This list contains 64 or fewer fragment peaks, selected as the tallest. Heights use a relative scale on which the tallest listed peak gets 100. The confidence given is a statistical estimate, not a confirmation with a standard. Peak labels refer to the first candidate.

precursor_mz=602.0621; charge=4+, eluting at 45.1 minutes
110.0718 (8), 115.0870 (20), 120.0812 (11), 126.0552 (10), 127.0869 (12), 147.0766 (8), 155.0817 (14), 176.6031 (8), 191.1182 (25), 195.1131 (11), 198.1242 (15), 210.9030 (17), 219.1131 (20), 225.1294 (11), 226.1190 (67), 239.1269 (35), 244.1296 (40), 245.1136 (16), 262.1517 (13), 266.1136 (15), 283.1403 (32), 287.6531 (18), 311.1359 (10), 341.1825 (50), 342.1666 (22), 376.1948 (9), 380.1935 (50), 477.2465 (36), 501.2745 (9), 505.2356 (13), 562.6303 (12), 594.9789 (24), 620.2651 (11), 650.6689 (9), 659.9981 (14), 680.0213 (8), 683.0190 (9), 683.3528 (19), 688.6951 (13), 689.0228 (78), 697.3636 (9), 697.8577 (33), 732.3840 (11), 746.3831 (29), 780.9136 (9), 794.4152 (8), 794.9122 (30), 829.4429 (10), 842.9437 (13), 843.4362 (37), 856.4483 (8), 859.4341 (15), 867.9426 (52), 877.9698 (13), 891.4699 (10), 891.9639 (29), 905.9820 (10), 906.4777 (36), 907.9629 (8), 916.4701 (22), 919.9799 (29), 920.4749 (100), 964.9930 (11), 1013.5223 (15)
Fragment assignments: 110.0718 imm H, 127.0869 GP-CO internal, 147.0766 y1, 155.0817 GP internal, 195.1131 PP internal, 198.1242 a2, 226.1190 b2, 244.1296 y2, 266.1136 b3-NH3, 283.1403 b3, 341.1825 y3, 380.1935 b4, 477.2465 b5, 689.0228 b20+++, 746.3831 y14-NH3++, 859.4341 y16-NH3++, 867.9426 y16++, 907.9629 y17-NH3++, 916.4701 y17++, 964.9930 y18++, 1013.5223 y19++
Best match: PQGPPPPPQ[+0.9840]GGRPHRPPQGQPPQ
Probability correct: 35%
Close rivals: PQGPPPPPQGGRPHRPPQ[+0.9840]GQPPQ (prob. 30%); PQGPPPPPQGGRPHRPPQGQ[+0.9840]PPQ (prob. 25%)
Source protein: Basic salivary proline-rich protein 3 (PRB3, Q04118) | Location: 329-351 | Observed mass: 2404.219 Da

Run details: Sample organism: Homo sapiens. Fragmentation | HCD.